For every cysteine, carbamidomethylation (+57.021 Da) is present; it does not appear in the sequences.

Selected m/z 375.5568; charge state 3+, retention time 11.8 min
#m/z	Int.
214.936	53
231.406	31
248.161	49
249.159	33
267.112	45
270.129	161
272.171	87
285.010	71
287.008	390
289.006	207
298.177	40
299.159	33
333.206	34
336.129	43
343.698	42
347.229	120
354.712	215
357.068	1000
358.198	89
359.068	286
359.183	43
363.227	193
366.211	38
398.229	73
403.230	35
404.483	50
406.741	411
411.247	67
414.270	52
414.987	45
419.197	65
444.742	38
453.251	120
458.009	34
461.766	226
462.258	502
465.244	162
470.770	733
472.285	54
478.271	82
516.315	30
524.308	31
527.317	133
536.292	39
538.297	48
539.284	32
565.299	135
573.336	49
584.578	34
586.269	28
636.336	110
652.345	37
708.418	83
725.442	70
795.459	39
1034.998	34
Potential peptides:
1) ALQSPK[+72.0211]RPR (90%)
Theoretical neutral mass: 1123.6462 Da | Error: +2.1 ppm | Protein: General transcription factor II-I (GTF2I, P78347) | Protein positions: 665-673
Assignments: y2 (272.17); int PK[+72.0211] (298.18); y5-17^2 (354.71); y5^2 (363.23); y6-17^2 (398.23); y6^2 (406.74); y3-17 (411.25); y7-18^2 (461.77); y7-17^2 (462.26); y7^2 (470.77); y8^2 (527.32); y5-17 (708.42); y5 (725.44)

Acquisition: The analysed material came from Homo sapiens. Experimental condition: strain: HepG2; material: cells; health: hepatoblastoma; genotype: SIRT1 knockout; extract: lysine lactylation peptide enrichment (pan anti-Kla). Digestion enzyme: trypsin. The instrument in this experiment was Q Exactive HF; ions were fragmented by HCD.